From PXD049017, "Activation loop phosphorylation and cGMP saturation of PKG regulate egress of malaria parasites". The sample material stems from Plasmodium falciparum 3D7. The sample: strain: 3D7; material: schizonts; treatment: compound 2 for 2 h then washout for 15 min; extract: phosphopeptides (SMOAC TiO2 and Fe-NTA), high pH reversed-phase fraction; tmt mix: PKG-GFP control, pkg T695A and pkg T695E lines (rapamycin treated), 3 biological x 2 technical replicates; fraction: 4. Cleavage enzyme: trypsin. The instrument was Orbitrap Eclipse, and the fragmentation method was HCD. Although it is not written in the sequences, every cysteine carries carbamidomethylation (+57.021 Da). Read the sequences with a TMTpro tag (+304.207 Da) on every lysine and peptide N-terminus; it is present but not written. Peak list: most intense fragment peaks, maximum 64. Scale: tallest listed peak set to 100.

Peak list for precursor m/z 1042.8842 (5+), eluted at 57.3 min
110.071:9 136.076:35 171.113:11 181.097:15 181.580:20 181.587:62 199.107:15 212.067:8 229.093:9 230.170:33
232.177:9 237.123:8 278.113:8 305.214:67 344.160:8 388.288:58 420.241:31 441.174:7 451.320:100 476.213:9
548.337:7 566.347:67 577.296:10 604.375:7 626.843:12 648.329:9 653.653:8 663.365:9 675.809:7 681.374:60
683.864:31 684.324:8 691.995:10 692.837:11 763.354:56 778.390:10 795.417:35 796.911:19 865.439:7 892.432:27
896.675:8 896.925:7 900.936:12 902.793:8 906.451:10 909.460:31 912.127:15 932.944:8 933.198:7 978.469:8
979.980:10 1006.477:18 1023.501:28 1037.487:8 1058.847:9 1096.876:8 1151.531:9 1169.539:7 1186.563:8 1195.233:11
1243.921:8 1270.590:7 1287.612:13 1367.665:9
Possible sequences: {"DNNDGKNPEHNDDNNKPNDNLT[+79.9663]NDEPTYNNNDDK": "98%"}
Modified residues: phosphorylation on T22
Elemental formula: C186[13C]28H330N55[15N]8O85P
Error: -0.6 ppm
Share of listed intensity explained: 74%
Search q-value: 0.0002
Protein match: 26S proteasome regulatory subunit RPN2, putative (PF3D7_1466300, Q8IKH3)
Organism: Plasmodium falciparum
Observed mass: 5209.385 Da
Order taken from the database: G5-K6, P8-E9, N11-D12, P17-N20, L21-E25
Fragment annotation:
110.071:9[imm H] 136.076:35[imm Y] 171.113:11[int(PT-CO)] 181.097:15[int(PT-H2O)] 181.580:20[none] 181.587:62[none] 199.107:15[int(PT)] 212.067:8[none] 229.093:9[int(NN)] 230.170:33[none]
232.177:9[none] 237.123:8[none] 278.113:8[int(YN)] 305.214:67[tag ion] 344.160:8[none] 388.288:58[none] 420.241:31[b1+] 441.174:7[int(PNDN)] 451.320:100[y1+] 476.213:9[int(PTYN)]
548.337:7[y2-H2O+] 566.347:67[y2+] 577.296:10[b10+++] 604.375:7[int(GKN)] 626.843:12[b6++] 648.329:9[b3+] 653.653:8[b12+++] 663.365:9[y3-H2O+] 675.809:7[none] 681.374:60[y3+]
683.864:31[b7++] 684.324:8[y9-NH3++] 691.995:10[b13+++] 692.837:11[y9++] 763.354:56[b4+] 778.390:10[y4-NH3+] 795.417:35[y4+] 796.911:19[b9++] 865.439:7[b10++] 892.432:27[y5-NH3+]
896.675:8[none] 896.925:7[none] 900.936:12[none] 902.793:8[none] 906.451:10[none] 909.460:31[y5+] 912.127:15[b16+++] 932.944:8[none] 933.198:7[none] 978.469:8[none]
979.980:10[b12++] 1006.477:18[y6-NH3+] 1023.501:28[y6+] 1037.487:8[b13++] 1058.847:9[b20+++] 1096.876:8[none] 1151.531:9[b15++] 1169.539:7[y7-NH3+] 1186.563:8[y7+] 1195.233:11[none]
1243.921:8[none] 1270.590:7[y8-NH3+] 1287.612:13[y8+] 1367.665:9[none]